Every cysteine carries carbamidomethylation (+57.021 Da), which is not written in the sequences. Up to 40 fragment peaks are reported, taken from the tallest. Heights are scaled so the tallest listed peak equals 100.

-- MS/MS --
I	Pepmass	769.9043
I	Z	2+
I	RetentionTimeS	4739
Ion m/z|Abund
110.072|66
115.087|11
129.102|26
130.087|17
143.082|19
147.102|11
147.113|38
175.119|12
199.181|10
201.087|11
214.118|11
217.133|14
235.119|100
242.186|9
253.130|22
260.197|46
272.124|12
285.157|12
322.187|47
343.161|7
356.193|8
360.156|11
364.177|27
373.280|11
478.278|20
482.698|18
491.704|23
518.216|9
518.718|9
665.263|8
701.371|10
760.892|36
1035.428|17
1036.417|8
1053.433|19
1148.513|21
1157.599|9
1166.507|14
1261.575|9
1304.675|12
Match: HPFDADNQGALILK (prob. 99%)
Mods: none | Molecular formula: C69H107N19O21 | Calculated monoisotopic mass: 1537.7889 Da | Mass error: +3.3 ppm | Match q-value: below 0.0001 | Protein: non-specific serine/threonine protein kinase (CHLRE_05g232750v5, Q6UPR2) | Residues: 205-218 | Organism: Chlamydomonas reinhardtii | Precursor neutral mass: 1537.794 Da | Residues whose order the peaks leave open: D4-G9
Fragment matches: b2 (235.119), imm H (110.072), y2 (260.197), y1 (147.113), precursor-H2O(2+) (760.892), b3-H2O (364.177), y1-H2O (129.102), b9(2+) (491.704), b11-H2O (1148.513), b10 (1053.433), b9-H2O(2+) (482.698), b10-H2O (1035.428), y1-NH3 (130.087), b11 (1166.507), y12 (1304.675), y3 (373.280), int(PFD) (360.156), y13(2+) (701.371), y11 (1157.599), b12-H2O (1261.575), b10-H2O(2+) (518.216), b10-H2O(2+) iso1 (518.718), y2-H2O (242.186), b10-NH3 (1036.417), b6-H2O (665.263)

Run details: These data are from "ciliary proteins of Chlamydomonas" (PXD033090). The sample was sourced from Chlamydomonas reinhardtii. The sample: strain: 21gr (CC-1690, mt+); genotype: wild type; material: cilia. The peptides come from proteins digested with trypsin. Fragmentation by HCD; spectra measured on Q Exactive HF.